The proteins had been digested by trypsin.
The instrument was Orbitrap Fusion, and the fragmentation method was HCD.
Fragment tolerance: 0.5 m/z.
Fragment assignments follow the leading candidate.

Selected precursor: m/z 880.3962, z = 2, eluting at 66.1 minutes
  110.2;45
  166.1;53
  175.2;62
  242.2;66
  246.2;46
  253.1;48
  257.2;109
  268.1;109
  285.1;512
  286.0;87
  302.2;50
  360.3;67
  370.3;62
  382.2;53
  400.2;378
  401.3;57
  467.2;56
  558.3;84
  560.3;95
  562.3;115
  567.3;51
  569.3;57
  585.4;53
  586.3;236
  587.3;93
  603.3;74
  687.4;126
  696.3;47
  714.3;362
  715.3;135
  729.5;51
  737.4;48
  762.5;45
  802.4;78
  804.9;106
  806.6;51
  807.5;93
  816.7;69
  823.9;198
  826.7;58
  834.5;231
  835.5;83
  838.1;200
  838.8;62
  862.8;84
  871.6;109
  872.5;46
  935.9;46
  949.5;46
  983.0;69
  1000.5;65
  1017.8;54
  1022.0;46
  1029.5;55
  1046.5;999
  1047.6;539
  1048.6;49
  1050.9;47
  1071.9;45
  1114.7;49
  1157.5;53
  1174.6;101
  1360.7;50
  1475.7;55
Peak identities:
110.2	H immonium
175.2	y1
246.2	y2
257.2	a2
285.1	b2
360.3	y3
382.2	b3-H2O
400.2	b3
401.3	b3 iso1
558.3	a4
586.3	b4 or y5
687.4	y6
696.3	b5-H2O
714.3	b5
715.3	b5 iso1
834.5	y7
835.5	y7 iso1
871.6	precursor-H2O++
949.5	y8
1029.5	y9-NH3
1046.5	y9
1047.6	y9 iso1
1174.6	y10
1360.7	y11
1475.7	y12
Sequence: FHDWQPDFTPENAR
Estimated confidence: 99%
Theoretical neutral mass: 1758.7750 Da; Bond coverage: 10 of 13